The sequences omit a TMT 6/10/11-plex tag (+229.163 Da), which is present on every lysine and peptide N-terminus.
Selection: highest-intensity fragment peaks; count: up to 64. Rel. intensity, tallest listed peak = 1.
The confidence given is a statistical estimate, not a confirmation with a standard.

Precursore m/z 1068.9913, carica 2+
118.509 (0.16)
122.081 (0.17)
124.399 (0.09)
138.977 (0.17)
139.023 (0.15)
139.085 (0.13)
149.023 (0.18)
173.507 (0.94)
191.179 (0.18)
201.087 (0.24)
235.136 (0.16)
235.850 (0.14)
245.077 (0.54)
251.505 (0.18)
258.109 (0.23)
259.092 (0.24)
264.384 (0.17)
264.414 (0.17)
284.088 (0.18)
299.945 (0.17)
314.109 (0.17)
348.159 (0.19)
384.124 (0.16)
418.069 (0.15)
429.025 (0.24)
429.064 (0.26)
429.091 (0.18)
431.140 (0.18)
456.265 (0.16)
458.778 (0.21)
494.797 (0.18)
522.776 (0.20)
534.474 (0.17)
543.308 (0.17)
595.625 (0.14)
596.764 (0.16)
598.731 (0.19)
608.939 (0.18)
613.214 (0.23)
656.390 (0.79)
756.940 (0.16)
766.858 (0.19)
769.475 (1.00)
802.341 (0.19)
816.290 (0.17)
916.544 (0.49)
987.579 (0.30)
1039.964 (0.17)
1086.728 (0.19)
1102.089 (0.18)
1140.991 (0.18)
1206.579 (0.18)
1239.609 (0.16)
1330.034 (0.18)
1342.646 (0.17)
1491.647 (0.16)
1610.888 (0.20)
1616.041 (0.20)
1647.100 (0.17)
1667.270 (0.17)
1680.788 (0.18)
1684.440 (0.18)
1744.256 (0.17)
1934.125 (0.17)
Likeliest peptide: QNALLFAEEEDGEAGAED
Conf.: 65%
Lower-ranked matches: something else, 35%
Neutral mass: 2135.968 Da
Peak labels:
118.509 (0.16) "none"
122.081 (0.17) "none"
124.399 (0.09) "none"
138.977 (0.17) "none"
139.023 (0.15) "none"
139.085 (0.13) "none"
149.023 (0.18) "none"
173.507 (0.94) "none"
191.179 (0.18) "none"
201.087 (0.24) "none"
235.136 (0.16) "none"
235.850 (0.14) "none"
245.077 (0.54) "y2-H2O"
251.505 (0.18) "none"
258.109 (0.23) "int(GEA)"
259.092 (0.24) "none"
264.384 (0.17) "none"
264.414 (0.17) "none"
284.088 (0.18) "none"
299.945 (0.17) "none"
314.109 (0.17) "none"
348.159 (0.19) "none"
384.124 (0.16) "none"
418.069 (0.15) "none"
429.025 (0.24) "none"
429.064 (0.26) "none"
429.091 (0.18) "none"
431.140 (0.18) "int(EEDG)"
456.265 (0.16) "none"
458.778 (0.21) "none"
494.797 (0.18) "none"
522.776 (0.20) "none"
534.474 (0.17) "none"
543.308 (0.17) "b3"
595.625 (0.14) "none"
596.764 (0.16) "none"
598.731 (0.19) "none"
608.939 (0.18) "none"
613.214 (0.23) "none"
656.390 (0.79) "b4"
756.940 (0.16) "none"
766.858 (0.19) "none"
769.475 (1.00) "b5"
802.341 (0.19) "none"
816.290 (0.17) "none"
916.544 (0.49) "b6"
987.579 (0.30) "b7"
1039.964 (0.17) "none"
1086.728 (0.19) "none"
1102.089 (0.18) "none"
1140.991 (0.18) "none"
1206.579 (0.18) "none"
1239.609 (0.16) "none"
1330.034 (0.18) "none"
1342.646 (0.17) "none"
1491.647 (0.16) "none"
1610.888 (0.20) "none"
1616.041 (0.20) "none"
1647.100 (0.17) "none"
1667.270 (0.17) "none"
1680.788 (0.18) "none"
1684.440 (0.18) "none"
1744.256 (0.17) "none"
1934.125 (0.17) "none"

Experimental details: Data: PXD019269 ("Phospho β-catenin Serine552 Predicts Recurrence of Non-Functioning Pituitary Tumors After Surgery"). The sample analysed here came from Homo sapiens. Sample conditions: material: pituitary tumour tissue; clinical group: non-functioning pituitary tumour; extract: TiO2 phosphopeptide enrichment; tmt channels: non-invasive/non-recurrent (126), invasive (127, 129), recurrent (130); fraction: bRPLC fraction 12. Proteins were digested with trypsin. The instrument in this experiment was LTQ Orbitrap; ions were fragmented by HCD.